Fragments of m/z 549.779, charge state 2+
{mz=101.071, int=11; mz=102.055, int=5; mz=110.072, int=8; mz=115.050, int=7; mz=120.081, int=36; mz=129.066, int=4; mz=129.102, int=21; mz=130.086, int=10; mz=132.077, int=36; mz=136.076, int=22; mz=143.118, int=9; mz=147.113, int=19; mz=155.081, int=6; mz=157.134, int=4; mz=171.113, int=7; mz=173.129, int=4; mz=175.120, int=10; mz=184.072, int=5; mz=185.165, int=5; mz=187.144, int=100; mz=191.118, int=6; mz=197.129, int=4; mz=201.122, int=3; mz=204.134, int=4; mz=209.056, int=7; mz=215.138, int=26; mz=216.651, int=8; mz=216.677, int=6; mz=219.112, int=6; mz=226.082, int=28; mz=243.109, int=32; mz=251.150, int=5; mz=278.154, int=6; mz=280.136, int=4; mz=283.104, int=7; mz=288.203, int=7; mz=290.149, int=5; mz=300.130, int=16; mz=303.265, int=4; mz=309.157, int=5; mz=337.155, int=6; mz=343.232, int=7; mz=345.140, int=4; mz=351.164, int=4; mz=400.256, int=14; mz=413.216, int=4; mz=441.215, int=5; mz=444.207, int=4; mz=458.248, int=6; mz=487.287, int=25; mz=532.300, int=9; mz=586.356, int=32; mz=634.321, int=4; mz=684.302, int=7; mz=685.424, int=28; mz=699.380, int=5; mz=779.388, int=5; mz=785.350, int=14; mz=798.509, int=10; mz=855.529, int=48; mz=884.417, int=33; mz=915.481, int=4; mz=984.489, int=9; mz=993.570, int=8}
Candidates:
  TIVTNEYMK 0.99
Modified residues: none; Molecular formula: C48H79N11O16S; Calculated mass: 1097.5427 Da; Matched intensity: 35%; Protein: Phosphatidylinositol transfer protein beta isoform (PITPNB, P48739); Species: Homo sapiens; Neutral mass: 1097.543 Da; Residues whose order the peaks leave open: T1-I2, N5-E6
Labelled peaks: imm(E) (102.055) | y1-H2O (129.102) | y1-NH3 (130.086) | imm(Y) (136.076) | y1 (147.113) | a2 (187.144) | b2-H2O (197.129) | b2 (215.138) | y2 (278.154) | int(TNE) (345.140) | y3 (441.215) | int(VTNE) (444.207) | y5 (684.302) | y6 (785.350) | y7 (884.417)
Probably mixed in: NQGLVVSGPVK (2+, m/z 549.32): b2 (243.109) | b3 (300.130) | y3 (343.232) | y4 (400.256) | b4 (413.216) | y5 (487.287) | y6 (586.356) | y7 (685.424) | y8 (798.509) | y9 (855.529)

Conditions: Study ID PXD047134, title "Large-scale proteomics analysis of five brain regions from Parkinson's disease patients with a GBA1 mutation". In terms of species, the sample is from Homo sapiens. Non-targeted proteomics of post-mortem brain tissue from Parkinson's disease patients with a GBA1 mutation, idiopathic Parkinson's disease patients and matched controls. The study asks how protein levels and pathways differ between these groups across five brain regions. The sample: material: brain tissue; clinical group: idiopathic Parkinson's disease. enzyme=trypsin. For these measurements the instrument was Q Exactive HF and fragmentation was done by HCD.